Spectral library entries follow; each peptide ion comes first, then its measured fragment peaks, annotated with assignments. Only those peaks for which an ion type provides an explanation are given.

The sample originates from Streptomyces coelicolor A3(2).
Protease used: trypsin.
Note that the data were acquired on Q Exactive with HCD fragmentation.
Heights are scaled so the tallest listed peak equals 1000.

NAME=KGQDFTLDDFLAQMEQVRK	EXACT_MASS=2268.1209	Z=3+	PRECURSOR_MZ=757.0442
   Product m/z      intensity     annotation
       120.080           1000         imm(F)
       129.101            383        y1-H2O+
       989.513            375            y8+
       790.414            374            b7+
      1020.456            331            b9+
       918.475            238            y7+
       101.071            236         imm(Q)
      1167.521            219           b10+
       659.388            209            y5+
       530.335            107            y4+
       677.324            106            b6+
       901.455             94        y7-NH3+
       303.212             92            y2+
      1102.596             80            y9+
       451.230             75       y7-NH3++
       257.159             66       y4-NH3++
       147.112             64            y1+
       905.432             62            b8+
       429.207             58            b4+
//
ID confidence: near certain

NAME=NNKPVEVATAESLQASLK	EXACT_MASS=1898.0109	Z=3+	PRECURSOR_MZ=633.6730
   Product m/z      intensity     annotation
       936.471           1000        b9-NH3+
       129.101            823        y1-H2O+
       147.112            523            y1+
       875.474            461            y8+
       746.431            446            y7+
       682.342            443            b6+
       169.132            423      int PV-CO
       201.122            401       y4-NH3++
       418.263            394            y4+
       197.127            314         int PV
       173.091            307         int AT
       326.169            305        int PVE
       347.226            295            y3+
       781.418            282            b7+
       102.055            264         imm(E)
       155.080            173     int AT-H2O
       260.195            167            y2+
       130.086            148        y1-NH3+
       145.096            147      int AT-CO
       665.319            128        b6-NH3+
       946.509            123            y9+
      1047.552            118           y10+
       852.443            110            b8+
       546.322            107            y5+
       101.071             97         imm(Q)
       212.065             96        b2-NH3+
       857.469             96        y8-H2O+
       183.074             95     int AE-H2O
       229.092             94            b2+
       201.085             92         int AE
       382.201             91       b7-H2O++
       659.399             89            y6+
       340.157             82        b3-NH3+
       400.218             78       int SLQA
//
ID confidence: near certain